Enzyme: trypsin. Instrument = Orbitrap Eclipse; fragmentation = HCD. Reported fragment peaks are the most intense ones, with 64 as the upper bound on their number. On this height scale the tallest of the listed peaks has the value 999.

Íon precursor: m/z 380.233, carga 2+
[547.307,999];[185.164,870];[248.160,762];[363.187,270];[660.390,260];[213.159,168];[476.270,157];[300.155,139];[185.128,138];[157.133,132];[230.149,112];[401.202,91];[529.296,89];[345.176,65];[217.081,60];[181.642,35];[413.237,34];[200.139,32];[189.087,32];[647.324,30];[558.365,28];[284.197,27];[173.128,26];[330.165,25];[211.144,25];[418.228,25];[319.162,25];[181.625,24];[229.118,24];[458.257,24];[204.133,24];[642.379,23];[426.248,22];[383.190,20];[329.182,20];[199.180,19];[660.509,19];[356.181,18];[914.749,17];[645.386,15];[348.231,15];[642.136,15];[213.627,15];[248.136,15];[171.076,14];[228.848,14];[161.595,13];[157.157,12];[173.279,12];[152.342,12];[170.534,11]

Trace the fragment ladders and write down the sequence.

The precursor, m/z 380.233 with charge state 2+, has neutral mass 758.451 Da.

Stepping through the y ions from the C-terminus, beginning from water plus a proton (19.018):
y2 248.160: +229.142 = perhaps K + T (order unknown)
y3 363.187: +115.027 = D
y4 476.270: +113.083 = L/I
y5 547.307: +71.037 = A
y6 660.390: +113.083 = L/I
Last y -> MH+ (whole peptide): 99.07 = V

b-ion ladder, read starting at the N-terminus, from a single proton (1.007):
b2 213.159: +212.152 = perhaps L/I + V (order unknown)
b3 284.197: +71.038 = A

What the steps support is VLALD(229.142 Da); they leave the rest open. Mass does not tell L from I, so L stands for either.

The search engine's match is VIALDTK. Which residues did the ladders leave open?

TK accounts for the 229.142 gap (calc. 229.143).
Calculated mass 758.454 Da; observed 758.451 Da.

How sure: 99%
What each peak is:
248.160  y2
363.187  y3
476.270  y4
547.307  y5
660.390  y6
213.159  b2
284.197  b3
230.149  y2-H2O
345.176  y3-H2O
458.257  y4-H2O
529.296  y5-H2O
642.379  y6-H2O
185.164  a2
157.133  internal IA-CO
185.128  internal IA
189.087  internal DT-CO
217.081  internal DT
229.118  internal LD
300.155  internal ALD
330.165  internal LDT
401.202  internal ALDT
413.237  internal IALD